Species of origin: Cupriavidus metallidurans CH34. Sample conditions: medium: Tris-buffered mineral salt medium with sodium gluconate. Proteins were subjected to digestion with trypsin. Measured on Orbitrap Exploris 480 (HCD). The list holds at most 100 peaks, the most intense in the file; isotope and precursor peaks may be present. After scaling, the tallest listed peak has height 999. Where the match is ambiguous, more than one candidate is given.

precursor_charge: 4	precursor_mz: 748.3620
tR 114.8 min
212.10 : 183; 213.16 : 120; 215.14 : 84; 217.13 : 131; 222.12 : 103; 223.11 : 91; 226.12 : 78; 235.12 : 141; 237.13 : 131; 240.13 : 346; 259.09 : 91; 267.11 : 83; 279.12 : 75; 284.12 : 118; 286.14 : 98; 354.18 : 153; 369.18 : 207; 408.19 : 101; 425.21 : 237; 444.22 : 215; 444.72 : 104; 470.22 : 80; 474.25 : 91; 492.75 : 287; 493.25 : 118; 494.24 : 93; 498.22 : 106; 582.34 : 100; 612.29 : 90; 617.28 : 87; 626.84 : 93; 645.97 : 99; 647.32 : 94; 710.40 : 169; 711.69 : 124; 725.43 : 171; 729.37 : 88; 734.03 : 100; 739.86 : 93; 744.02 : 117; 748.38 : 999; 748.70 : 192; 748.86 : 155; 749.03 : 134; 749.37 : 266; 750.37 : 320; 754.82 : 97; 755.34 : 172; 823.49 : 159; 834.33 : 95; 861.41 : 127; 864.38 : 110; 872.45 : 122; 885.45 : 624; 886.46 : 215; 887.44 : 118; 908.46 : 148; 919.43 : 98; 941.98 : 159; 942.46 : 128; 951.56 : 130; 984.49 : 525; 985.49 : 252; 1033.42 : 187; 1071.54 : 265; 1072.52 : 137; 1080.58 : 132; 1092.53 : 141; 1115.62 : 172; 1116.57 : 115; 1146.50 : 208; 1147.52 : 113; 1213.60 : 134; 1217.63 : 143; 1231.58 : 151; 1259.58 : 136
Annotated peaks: y_4 (582.34), y_5 (710.40), y_6 (823.49), y_7 (951.56), y_8 (1080.58), y_9 (1217.63), y_14 2+ (908.46), y_17 3+ (711.69), b_2 (240.13), b_3 (369.18), b_4 (498.22), b_2-H2O (222.12), b_2-NH3 (223.11), b_13-H2O 2+ (755.34), int(VHEQ) (494.24)
Candidate peptides:
1. [-17.0265]-QKEEFVNSVMNHTM[+15.9949]VHEQLQFFLR - leaning
2. [-17.0265]-QKEEFVNSVM[+15.9949]NHTMVHEQLQFFLR - doubtful
Protein's organism: Cupriavidus metallidurans; Observed mass: 2989.419 Da